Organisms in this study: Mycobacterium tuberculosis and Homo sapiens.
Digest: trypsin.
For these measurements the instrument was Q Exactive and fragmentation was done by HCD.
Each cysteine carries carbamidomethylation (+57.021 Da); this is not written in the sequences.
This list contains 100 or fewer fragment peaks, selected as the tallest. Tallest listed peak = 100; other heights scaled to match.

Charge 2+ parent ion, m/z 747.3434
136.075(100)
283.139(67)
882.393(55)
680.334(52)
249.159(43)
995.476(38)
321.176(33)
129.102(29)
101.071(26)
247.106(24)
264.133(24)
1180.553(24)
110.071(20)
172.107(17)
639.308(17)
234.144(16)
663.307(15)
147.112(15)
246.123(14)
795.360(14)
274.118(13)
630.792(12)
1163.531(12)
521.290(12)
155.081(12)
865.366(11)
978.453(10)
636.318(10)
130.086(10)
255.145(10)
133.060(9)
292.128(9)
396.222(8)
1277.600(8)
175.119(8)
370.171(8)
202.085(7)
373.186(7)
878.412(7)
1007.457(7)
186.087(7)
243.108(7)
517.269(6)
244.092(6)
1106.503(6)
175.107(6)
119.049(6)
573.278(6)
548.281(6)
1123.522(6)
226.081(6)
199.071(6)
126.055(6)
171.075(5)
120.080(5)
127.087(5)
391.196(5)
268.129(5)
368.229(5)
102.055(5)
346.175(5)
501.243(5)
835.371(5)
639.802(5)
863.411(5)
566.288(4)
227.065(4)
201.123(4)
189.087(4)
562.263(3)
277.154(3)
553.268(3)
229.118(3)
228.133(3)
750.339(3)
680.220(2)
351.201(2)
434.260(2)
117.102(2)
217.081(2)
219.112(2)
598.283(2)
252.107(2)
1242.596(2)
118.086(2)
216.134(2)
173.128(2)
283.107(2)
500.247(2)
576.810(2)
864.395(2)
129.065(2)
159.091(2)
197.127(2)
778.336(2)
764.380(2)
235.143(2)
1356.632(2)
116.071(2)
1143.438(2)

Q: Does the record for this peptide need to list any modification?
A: No modification to report.

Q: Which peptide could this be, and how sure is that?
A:
* ESPGQLSDYRVEN (99%)

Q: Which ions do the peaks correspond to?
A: immonium Q (101.071), a1 (102.055), PG-CO internal (127.087), y1 (133.060), immonium Y (136.075), PG internal (155.081), LS-CO internal (173.128), GQ internal (186.087), a2 (189.087), b2-H2O (199.071), LS internal (201.123), b2 (217.081), VE internal (229.118), y2-H2O (244.092), PGQ internal (283.139), SPGQ internal (370.171), PGQL internal (396.222), y4-NH3 (500.247), y4 (517.269), YRVE internal (548.281), y9-H2O^2 (553.268), y9^2 (562.263), PGQLSD internal (598.283), y11-NH3^2 (630.792), y11^2 (639.308), y5-NH3 (663.307), y5 (680.334), y6-NH3 (778.336), y6 (795.360), y7-NH3 (865.366), y7 (882.393), y8-NH3 (978.453), y8 (995.476), y9-NH3 (1106.503), y9 (1123.522), y10-NH3 (1163.531), y10 (1180.553), y11 (1277.600)

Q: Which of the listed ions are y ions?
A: y1, y4, y5, y6, y7, y8, y9, y10 and y11.

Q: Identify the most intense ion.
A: Ion: immonium Y. m/z: 136.075. Corresponds to the immonium ion of tyrosine.

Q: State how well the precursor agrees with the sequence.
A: The error is -4.8 ppm, given a calculated m/z of 747.3470.

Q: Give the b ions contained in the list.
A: b2.